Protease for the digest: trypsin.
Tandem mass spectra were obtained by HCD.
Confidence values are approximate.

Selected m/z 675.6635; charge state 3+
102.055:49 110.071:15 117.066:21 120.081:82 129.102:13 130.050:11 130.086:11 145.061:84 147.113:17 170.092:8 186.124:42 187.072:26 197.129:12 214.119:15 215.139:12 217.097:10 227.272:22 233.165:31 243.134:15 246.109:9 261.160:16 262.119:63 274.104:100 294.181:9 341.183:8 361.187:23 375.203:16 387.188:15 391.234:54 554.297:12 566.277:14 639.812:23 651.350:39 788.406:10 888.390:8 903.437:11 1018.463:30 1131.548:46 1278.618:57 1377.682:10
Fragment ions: 102.055: imm E, 110.071: imm H, 117.066: a2, 120.081: imm F, 129.102: y1-H2O, 130.086: y1-NH3, 145.061: b2, 147.113: y1, 186.124: int(NV-CO), 187.072: int(GE), 214.119: int(NV), 215.139: int(EL-CO), 233.165: int(LF-CO), 243.134: int(EL), 246.109: a3, 261.160: int(LF), 262.119: int(FN), 274.104: b3, 294.181: y2, 361.187: int(FNV), 375.203: int(LFN), 387.188: b4, 391.234: y3, 554.297: y4, 566.277: y9^2, 639.812: y10^2, 651.350: y5, 788.406: y6, 903.437: y7, 1018.463: y8, 1131.548: y9, 1278.618: y10, 1377.682: y11
Ranked matches:
#1 SGELFNVFLDDHPYPFK, probability 99%
Precursor error: +0.3 ppm
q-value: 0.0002
Precursor neutral mass: 2023.969 Da
Cleavage: one end was not made by the enzyme